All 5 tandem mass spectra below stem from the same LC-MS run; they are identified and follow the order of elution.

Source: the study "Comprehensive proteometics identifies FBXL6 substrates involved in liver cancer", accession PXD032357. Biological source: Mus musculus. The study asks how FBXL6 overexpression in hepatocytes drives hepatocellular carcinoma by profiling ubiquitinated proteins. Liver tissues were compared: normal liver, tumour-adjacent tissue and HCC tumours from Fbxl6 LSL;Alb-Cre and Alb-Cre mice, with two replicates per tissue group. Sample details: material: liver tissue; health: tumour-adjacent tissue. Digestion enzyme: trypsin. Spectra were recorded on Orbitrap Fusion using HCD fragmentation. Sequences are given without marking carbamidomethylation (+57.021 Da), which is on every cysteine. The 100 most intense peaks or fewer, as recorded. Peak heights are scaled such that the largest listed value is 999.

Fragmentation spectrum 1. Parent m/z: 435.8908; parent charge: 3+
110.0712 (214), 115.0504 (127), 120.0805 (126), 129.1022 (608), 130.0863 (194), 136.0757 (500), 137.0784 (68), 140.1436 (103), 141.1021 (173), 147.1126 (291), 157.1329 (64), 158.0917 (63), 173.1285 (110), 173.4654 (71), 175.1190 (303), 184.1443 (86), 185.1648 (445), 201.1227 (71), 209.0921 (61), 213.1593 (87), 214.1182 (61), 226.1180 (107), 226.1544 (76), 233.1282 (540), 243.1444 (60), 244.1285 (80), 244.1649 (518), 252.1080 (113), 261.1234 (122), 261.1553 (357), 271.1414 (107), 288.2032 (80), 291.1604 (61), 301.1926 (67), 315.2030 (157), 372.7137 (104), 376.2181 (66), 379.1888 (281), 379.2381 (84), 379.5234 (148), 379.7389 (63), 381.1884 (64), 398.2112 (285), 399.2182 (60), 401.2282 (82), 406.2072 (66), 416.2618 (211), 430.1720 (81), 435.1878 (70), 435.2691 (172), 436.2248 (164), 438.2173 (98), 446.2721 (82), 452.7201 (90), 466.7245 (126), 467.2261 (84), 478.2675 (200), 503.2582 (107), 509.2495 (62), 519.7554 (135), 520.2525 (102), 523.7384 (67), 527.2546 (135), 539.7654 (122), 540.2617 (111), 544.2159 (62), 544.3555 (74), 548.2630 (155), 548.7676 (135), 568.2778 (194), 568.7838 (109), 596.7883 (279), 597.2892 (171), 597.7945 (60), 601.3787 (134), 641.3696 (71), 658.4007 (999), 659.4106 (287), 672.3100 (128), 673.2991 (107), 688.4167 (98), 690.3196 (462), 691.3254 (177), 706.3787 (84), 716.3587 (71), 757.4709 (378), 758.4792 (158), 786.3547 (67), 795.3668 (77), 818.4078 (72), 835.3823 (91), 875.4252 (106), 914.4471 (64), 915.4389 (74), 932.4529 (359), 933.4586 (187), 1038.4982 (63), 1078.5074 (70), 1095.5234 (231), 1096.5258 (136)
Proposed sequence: IPYK[GG]YEHNK
Certainty: very strong
Not ruled out: nothing close
Assigned peaks:
m/z 110.07: imm. H
m/z 129.10: y1-H2O
m/z 130.09: y1-NH3
m/z 136.08: imm. Y
m/z 137.08: imm. Y 13C
m/z 147.11: y1
m/z 243.14: y2-H2O
m/z 244.13: y2-NH3
m/z 261.16: y2
m/z 381.19: y3-NH3
m/z 398.21: y3
m/z 399.22: y3 13C
m/z 430.17: int. YEH
m/z 466.72: y6 2+
m/z 467.23: y6 2+ 13C
m/z 503.26: int. PYK[GG]
m/z 509.25: y4-H2O
m/z 527.25: y4
m/z 544.22: int. YEHN
m/z 548.26: y7 2+
m/z 548.77: y7 2+ 13C
m/z 596.79: y8 2+
m/z 597.29: y8 2+ 13C
m/z 597.79: y8 2+ 13C2
m/z 672.31: y5-H2O
m/z 673.30: y5-NH3
m/z 690.32: y5
m/z 691.33: y5 13C
m/z 795.37: int. PYK[GG]YE
m/z 914.45: y6-H2O
m/z 915.44: y6-NH3
m/z 932.45: y6
m/z 933.46: y6 13C
m/z 1078.51: y7-NH3
m/z 1095.52: y7
m/z 1096.53: y7 13C

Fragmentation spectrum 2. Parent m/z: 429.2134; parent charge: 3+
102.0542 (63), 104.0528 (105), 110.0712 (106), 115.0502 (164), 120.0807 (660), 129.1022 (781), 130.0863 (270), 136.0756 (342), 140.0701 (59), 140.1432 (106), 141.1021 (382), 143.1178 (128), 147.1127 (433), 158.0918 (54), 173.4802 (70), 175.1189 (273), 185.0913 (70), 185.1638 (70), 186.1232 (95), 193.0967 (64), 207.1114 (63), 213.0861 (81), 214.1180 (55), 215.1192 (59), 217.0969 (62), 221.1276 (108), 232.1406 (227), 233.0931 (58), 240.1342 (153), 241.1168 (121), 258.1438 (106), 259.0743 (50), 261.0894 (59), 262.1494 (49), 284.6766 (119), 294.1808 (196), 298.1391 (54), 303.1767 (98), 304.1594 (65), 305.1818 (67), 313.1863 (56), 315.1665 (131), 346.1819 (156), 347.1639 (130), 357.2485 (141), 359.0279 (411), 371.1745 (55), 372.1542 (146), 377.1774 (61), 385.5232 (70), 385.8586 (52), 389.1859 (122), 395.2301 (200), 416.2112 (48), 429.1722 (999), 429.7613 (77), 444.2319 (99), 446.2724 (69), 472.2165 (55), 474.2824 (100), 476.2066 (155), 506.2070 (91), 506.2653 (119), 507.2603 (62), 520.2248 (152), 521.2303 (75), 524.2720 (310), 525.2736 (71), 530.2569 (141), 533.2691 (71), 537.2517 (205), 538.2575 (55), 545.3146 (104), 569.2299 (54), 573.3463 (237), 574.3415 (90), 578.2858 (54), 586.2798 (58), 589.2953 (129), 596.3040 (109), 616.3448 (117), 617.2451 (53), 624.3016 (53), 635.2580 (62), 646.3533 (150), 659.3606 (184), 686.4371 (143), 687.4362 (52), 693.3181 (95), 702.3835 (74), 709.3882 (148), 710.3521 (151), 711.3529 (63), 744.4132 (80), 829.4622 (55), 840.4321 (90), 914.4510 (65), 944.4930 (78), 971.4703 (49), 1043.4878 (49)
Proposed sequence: KEMMK[GG]ETFK
Certainty: very strong
Not ruled out: nothing close
Assigned peaks:
m/z 102.05: imm. E
m/z 104.05: imm. M
m/z 120.08: imm. F
m/z 129.10: y1-H2O
m/z 130.09: y1-NH3
m/z 147.11: y1
m/z 240.13: b2-H2O
m/z 241.12: b2-NH3
m/z 258.14: b2
m/z 294.18: y2
m/z 371.17: b3-H2O
m/z 372.15: b3-NH3
m/z 389.19: b3
m/z 395.23: y3
m/z 506.27: y4-H2O
m/z 520.22: b4
m/z 521.23: b4 13C
m/z 524.27: y4
m/z 525.27: y4 13C

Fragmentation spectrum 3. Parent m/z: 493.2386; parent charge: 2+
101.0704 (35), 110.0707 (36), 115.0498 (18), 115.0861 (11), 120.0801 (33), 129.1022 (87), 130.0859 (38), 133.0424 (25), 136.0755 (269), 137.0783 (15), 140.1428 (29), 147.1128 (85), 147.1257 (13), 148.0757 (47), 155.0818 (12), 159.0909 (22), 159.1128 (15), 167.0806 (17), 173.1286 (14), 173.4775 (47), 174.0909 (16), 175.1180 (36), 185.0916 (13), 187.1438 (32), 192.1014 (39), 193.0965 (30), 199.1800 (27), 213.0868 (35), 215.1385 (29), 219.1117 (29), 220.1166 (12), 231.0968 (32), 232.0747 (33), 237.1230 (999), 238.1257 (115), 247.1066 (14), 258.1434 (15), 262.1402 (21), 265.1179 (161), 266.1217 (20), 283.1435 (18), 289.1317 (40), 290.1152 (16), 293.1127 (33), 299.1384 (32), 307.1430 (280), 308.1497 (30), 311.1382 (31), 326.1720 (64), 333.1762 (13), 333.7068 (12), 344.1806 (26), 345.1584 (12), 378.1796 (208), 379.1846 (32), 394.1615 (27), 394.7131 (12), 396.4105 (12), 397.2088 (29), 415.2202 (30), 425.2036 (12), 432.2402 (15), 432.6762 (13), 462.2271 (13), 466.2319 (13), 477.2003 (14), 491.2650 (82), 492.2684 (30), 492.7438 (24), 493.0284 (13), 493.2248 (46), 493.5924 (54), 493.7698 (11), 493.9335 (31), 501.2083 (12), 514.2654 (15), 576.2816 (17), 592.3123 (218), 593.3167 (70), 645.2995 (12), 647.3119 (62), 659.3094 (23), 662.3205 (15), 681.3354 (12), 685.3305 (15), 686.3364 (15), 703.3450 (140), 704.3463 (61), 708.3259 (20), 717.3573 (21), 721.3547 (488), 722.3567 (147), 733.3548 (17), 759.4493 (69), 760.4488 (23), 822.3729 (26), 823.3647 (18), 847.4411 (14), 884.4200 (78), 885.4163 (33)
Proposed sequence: TYETLACK
Certainty: very strong
Not ruled out: nothing close
Assigned peaks:
m/z 129.10: y1-H2O
m/z 130.09: y1-NH3
m/z 133.04: imm. C(cam)
m/z 136.08: imm. Y
m/z 137.08: imm. Y 13C
m/z 147.11: y1
m/z 187.14: int. TL-CO
m/z 213.09: int. ET-H2O
m/z 215.14: int. TL
m/z 231.10: int. ET
m/z 232.07: int. AC
m/z 237.12: a2
m/z 238.13: a2 13C
m/z 247.11: b2-H2O
m/z 265.12: b2
m/z 266.12: b2 13C
m/z 289.13: y2-H2O
m/z 290.12: y2-NH3
m/z 293.11: int. YE
m/z 307.14: y2
m/z 308.15: y2 13C
m/z 326.17: int. ETL-H2O
m/z 344.18: int. ETL
m/z 345.16: int. LAC
m/z 378.18: y3
m/z 379.18: y3 13C
m/z 394.16: b3
m/z 415.22: int. ETLA
m/z 477.20: b4-H2O
m/z 491.27: y4
m/z 492.27: y4 13C
m/z 592.31: y5
m/z 593.32: y5 13C
m/z 703.35: y6-H2O
m/z 704.35: y6-H2O 13C
m/z 721.35: y6
m/z 722.36: y6 13C
m/z 884.42: y7
m/z 885.42: y7 13C

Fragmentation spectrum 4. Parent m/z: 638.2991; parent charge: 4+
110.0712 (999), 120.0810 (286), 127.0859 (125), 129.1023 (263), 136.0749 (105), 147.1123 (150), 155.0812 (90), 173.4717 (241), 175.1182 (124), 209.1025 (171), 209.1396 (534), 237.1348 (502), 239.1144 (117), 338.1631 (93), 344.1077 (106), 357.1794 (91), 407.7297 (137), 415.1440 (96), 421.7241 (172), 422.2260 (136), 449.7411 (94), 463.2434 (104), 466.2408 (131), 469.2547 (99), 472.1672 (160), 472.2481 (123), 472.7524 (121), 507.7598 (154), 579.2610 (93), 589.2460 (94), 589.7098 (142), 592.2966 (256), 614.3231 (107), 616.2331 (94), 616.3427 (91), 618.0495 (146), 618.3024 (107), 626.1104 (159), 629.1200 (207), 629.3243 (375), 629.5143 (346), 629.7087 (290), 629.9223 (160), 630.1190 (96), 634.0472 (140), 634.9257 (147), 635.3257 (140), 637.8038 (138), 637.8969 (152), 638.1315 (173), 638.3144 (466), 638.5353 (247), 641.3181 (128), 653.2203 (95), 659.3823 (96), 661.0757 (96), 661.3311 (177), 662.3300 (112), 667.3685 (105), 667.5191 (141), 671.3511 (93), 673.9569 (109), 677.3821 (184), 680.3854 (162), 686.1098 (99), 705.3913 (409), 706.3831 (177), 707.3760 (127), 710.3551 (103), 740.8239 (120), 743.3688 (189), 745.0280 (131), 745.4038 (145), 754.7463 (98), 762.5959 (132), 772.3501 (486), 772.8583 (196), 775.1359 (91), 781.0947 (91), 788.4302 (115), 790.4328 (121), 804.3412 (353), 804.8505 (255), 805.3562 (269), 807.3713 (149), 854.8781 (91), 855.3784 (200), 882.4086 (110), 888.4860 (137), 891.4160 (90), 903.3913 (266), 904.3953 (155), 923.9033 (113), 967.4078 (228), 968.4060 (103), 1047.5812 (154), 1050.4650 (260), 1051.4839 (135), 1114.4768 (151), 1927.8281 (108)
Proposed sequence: HVHAFIHTPTGTHFCEVEQM[Oxidation]R
Certainty: very strong
Not ruled out: nothing close
Assigned peaks:
m/z 110.07: imm. H
m/z 120.08: imm. F
m/z 175.12: y1
m/z 209.14: a2
m/z 237.13: b2
m/z 357.18: int. VEQ
m/z 421.72: b7 2+
m/z 422.23: b7 2+ 13C
m/z 463.24: b8-H2O 2+
m/z 469.25: int. HAFI
m/z 472.25: b8 2+
m/z 472.75: b8 2+ 13C
m/z 579.26: y4
m/z 592.30: b5
m/z 614.32: y5-CH4SO
m/z 634.05: parent-NH3 4+
m/z 641.32: b12-H2O 2+
m/z 705.39: b6
m/z 743.37: y6-CH4SO
m/z 772.35: y13-CH4SO 2+
m/z 772.86: y13-CH4SO 2+ 13C
m/z 804.34: y13 2+
m/z 807.37: y6
m/z 854.88: y14 2+
m/z 967.41: y7
m/z 968.41: y7 13C
m/z 1050.47: y8-CH4SO
m/z 1114.48: y8

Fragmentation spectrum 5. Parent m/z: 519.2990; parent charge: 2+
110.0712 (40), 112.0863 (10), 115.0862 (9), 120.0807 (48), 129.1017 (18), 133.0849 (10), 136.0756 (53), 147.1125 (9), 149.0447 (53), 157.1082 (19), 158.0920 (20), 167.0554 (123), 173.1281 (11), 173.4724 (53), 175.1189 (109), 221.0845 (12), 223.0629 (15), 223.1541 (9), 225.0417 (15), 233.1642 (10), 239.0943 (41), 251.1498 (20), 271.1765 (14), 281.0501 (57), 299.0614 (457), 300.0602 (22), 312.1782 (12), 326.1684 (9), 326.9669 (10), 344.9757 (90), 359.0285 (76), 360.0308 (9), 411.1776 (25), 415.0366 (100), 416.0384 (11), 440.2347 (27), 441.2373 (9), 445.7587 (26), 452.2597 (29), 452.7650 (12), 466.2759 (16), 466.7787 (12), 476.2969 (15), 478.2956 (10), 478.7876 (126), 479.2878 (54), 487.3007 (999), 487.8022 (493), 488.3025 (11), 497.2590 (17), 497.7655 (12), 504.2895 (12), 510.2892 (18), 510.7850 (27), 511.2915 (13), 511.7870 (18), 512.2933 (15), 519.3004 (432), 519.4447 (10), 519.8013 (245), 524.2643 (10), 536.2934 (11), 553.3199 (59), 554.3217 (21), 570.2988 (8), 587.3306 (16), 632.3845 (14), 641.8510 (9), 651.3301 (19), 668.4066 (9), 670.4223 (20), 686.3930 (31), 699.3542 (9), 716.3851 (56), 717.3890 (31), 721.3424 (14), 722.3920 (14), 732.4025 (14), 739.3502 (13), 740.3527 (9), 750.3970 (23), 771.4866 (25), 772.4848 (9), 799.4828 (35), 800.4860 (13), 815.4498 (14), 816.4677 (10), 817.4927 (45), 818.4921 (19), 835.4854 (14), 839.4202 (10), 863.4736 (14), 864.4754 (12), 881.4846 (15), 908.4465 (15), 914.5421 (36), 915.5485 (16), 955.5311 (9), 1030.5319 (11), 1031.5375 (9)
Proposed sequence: RFSLM[Oxidation]VLR
Certainty: strong
Not ruled out: nothing close
Assigned peaks:
m/z 112.09: imm. R-NH3
m/z 120.08: imm. F
m/z 157.11: y1-H2O
m/z 158.09: y1-NH3
m/z 175.12: y1
m/z 271.18: y2-NH3
m/z 326.17: b5 2+
m/z 476.30: a4
m/z 487.30: parent-CH4SO 2+
m/z 487.80: parent-CH4SO 2+ 13C
m/z 488.30: parent-CH4SO 2+ 13C2
m/z 504.29: b4
m/z 510.29: parent-H2O 2+
m/z 510.79: parent-NH3 2+
m/z 511.29: parent-NH3 2+ 13C
m/z 519.30: parent 2+
m/z 519.80: parent 2+ 13C
m/z 587.33: b5-CH4SO
m/z 651.33: b5
m/z 670.42: y6-CH4SO
m/z 686.39: b6-CH4SO
m/z 750.40: b6
m/z 799.48: b7-CH4SO
m/z 800.49: b7-CH4SO 13C
m/z 817.49: y7-CH4SO
m/z 818.49: y7-CH4SO 13C
m/z 835.49: a7
m/z 863.47: b7
m/z 864.48: b7 13C
m/z 881.48: y7